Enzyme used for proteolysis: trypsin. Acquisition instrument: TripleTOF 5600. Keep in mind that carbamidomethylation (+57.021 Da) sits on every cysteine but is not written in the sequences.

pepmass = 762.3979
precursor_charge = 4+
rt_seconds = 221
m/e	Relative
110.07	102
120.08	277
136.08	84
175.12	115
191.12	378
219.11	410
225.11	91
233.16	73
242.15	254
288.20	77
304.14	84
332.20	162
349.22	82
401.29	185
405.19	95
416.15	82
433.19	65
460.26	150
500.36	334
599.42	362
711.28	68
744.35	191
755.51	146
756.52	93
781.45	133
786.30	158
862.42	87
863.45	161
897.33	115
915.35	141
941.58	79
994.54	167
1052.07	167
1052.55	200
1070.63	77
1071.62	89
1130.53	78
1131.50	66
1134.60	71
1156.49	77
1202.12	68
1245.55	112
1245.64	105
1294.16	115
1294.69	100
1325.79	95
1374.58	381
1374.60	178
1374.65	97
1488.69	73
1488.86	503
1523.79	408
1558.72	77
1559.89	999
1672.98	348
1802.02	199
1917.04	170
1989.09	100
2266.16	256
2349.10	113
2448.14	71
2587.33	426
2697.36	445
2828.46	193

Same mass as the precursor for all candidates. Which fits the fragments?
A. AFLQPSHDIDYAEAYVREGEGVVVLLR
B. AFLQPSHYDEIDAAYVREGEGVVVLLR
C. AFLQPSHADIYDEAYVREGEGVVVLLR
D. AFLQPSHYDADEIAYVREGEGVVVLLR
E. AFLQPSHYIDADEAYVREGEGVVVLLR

D, AFLQPSHYDADEIAYVREGEGVVVLLR.

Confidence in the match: secure
Marked peaks: y1 at 175.12, y2 at 288.20, y3 at 401.29, y4 at 500.36, y5 at 599.42, y7 at 755.51, y9 at 941.58, y10 at 1070.63, y12 at 1325.79, y13 at 1488.86, y14 at 1559.89, y15 at 1672.98, y16 at 1802.02, y17 at 1917.04, y18^2 at 994.54, y19^2 at 1052.07, y20 at 2266.16, y21^2 at 1202.12, y22^2 at 1245.64, y23 at 2587.33, y23^2 at 1294.16, y25 at 2828.46, b2 at 219.11, b3 at 332.20, b4 at 460.26, b10 at 1130.53, b11 at 1245.55, b12 at 1374.60, b13^2 at 744.35, b14 at 1558.72, b21 at 2349.10, b22 at 2448.14, y24-18 at 2697.36, a2 at 191.12, prec^2 at 1523.79, int LQ at 242.15, int HYD at 416.15, H immonium at 110.07, F immonium at 120.08, Y immonium at 136.08